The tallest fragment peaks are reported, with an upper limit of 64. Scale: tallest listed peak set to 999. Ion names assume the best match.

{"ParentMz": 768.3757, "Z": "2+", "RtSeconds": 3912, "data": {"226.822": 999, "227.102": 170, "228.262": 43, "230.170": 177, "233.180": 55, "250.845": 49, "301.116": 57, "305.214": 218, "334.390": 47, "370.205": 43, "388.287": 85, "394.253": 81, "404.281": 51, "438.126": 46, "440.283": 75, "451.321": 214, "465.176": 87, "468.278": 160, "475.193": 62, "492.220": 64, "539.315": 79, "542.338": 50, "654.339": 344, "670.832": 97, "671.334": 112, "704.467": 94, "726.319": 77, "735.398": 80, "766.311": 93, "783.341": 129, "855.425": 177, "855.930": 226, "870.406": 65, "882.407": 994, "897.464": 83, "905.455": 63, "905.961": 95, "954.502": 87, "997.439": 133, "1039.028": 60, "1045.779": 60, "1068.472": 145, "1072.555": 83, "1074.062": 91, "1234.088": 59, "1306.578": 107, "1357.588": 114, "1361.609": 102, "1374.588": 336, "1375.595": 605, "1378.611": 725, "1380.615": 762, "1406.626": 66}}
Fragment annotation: y4 = 492.220, y6 +SF = 726.319, y7 +G = 783.341, y8 +V = 882.407, y9 +D = 997.439, y10 +A = 1068.472, b1 +[TMTpro]-Y = 468.278, b2 +A = 539.315, b3 +D = 654.339, b6 +VGS = 897.464, y4-NH3 = 475.193, y7-NH3 = 766.311, b4-H2O = 735.398, a1 = 440.283, int(FD[Dehydrated]YG) = 465.176, tag ion = 305.214
Sequence: [TMTpro]-YADVGSFD[Dehydrated]YGR
Assignment confidence: very likely, 85%
Mods: a TMTpro tag on the N-terminus and dehydration on D8
Elemental formula: C64[13C]7H99N15[15N]2O21
Theoretical neutral mass: 1534.7377 Da
Share of listed intensity explained: 31%
Bonds covered: 7 of 10
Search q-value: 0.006
Stretches of unproven order: D8-R11

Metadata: Protein digestion was performed with trypsin. Instrument = Orbitrap Fusion Lumos.